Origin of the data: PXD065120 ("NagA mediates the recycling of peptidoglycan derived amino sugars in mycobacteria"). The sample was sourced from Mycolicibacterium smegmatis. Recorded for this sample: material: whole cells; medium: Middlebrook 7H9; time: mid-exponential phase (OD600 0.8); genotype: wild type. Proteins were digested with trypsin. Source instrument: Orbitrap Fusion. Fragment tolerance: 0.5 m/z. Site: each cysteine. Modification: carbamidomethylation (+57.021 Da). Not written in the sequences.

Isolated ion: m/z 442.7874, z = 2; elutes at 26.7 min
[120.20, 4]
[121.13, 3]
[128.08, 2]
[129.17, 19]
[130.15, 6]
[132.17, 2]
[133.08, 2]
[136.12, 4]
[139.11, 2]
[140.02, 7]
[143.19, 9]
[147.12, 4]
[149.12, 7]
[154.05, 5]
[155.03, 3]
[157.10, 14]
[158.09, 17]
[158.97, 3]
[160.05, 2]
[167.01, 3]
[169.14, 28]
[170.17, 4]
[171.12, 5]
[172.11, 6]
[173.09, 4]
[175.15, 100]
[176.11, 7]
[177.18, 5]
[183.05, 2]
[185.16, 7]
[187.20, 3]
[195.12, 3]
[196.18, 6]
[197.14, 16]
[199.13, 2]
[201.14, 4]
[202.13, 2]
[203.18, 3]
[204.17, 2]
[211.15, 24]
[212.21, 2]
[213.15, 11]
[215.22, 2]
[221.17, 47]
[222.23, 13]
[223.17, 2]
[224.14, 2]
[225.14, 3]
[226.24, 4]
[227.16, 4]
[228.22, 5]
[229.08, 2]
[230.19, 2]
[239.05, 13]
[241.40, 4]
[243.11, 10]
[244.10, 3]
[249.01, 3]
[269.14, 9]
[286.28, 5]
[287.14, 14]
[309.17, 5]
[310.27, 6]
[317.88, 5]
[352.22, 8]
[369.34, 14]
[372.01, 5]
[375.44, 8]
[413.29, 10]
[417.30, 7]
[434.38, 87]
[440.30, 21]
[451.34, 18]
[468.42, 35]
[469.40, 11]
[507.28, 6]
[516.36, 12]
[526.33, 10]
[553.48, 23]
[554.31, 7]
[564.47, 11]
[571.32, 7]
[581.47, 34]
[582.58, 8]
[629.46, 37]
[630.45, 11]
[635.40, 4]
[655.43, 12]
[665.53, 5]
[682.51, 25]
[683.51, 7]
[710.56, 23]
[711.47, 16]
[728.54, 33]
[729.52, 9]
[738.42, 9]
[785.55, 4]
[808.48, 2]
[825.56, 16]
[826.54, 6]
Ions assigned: y(1) (175.15), y(3) (417.30), y(4) (516.36), y(5) (629.46), y(6) (728.54), b(3) (369.34), b(4) (468.42), b(5) (581.47), b(6) (710.56), y(1)-H2O (157.10), b(3)-NH3 (352.22), b(4)-NH3 (451.34), b(5)-NH3 (564.47), a(1) (129.17), a(2) (228.22), a(5) (553.48), a(6) (682.51), b(4) iso1 (469.40), b(5) iso1 (582.58), y(5) iso1 (630.45), y(6) iso1 (729.52)
Proposed peptides:
  RVLVIER (prob. 65%)
  RVLVLER (prob. 30%)
The sequence fits with Ile and with Leu.